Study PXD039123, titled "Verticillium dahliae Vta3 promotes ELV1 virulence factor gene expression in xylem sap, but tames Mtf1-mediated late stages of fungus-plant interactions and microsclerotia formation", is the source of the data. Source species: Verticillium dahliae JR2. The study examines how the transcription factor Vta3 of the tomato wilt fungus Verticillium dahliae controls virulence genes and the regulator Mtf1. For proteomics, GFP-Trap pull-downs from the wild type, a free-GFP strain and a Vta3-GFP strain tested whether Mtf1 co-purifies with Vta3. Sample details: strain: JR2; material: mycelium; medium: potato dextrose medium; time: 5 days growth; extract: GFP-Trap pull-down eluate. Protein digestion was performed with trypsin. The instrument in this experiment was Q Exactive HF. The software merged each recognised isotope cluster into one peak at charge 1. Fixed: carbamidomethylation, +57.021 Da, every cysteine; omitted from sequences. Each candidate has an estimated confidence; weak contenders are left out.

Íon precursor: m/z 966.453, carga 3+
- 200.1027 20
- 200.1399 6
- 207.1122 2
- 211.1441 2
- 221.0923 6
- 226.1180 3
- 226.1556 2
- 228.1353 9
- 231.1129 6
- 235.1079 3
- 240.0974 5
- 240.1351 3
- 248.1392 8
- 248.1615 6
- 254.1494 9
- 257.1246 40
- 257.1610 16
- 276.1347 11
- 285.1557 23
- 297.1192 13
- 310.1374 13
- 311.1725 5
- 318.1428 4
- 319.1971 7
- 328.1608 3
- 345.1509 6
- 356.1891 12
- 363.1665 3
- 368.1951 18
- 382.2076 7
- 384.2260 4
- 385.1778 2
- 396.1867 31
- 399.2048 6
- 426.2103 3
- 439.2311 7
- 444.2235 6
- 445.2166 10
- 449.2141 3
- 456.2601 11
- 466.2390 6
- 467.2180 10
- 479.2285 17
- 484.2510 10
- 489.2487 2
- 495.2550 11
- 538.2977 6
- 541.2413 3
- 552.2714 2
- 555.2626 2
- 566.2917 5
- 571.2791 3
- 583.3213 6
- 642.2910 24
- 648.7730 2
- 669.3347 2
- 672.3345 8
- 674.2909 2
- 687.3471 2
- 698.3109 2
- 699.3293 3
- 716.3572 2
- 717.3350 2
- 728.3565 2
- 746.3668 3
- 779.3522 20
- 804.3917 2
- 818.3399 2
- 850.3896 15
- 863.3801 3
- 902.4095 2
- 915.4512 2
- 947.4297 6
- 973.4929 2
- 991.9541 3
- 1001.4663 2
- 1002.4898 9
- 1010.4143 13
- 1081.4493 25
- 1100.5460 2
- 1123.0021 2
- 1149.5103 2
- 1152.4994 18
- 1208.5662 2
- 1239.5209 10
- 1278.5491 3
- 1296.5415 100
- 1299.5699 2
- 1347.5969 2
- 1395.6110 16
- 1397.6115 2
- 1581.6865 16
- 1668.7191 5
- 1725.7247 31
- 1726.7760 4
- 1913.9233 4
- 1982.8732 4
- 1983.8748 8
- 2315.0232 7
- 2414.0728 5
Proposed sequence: AQGAGVVANFGSLGSWVGSAACAHYCATK, probability 0.99
PTMs: only the fixed ones; Chemical formula: C125H189N37O39S2; Intensity explained: 62%; Bonds covered: 22 of 28; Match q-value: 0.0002; Precursor neutral mass: 2896.337 Da; Order taken from the database: A1-Q2, A8-F10, G11-L13, T28-K29
Fragment ions: 200.10 is b2; 228.14 is int(AGV); 231.11 is y4-18^2; 240.10 is b3-17; 248.16 is y2; 257.12 is b3; 285.16 is int(VAN); 319.20 is y3; 328.16 is b4; 384.23 is int(VVAN); 385.18 is b5; 444.22 is int(LGSW); 466.24 is b6-18; 467.22 is b6-17; 479.23 is y4; 484.25 is b6; 541.24 is y9^2; 566.29 is b7-17; 583.32 is b7; 642.29 is y5; 648.77 is y12^2; 698.31 is y13^2; 779.35 is y6; 850.39 is y7; 863.38 is y16^2; 915.45 is b10; 991.95 is y19^2; 1010.41 is y8; 1081.45 is y9; 1149.51 is y22-17^2; 1152.50 is y10; 1239.52 is y11; 1278.55 is y12-18; 1296.54 is y12; 1395.61 is y13; 1581.69 is y14; 1668.72 is y15; 1725.72 is y16; 1982.87 is y19; 1983.87 is y19 iso1; 2315.02 is y22; 2414.07 is y23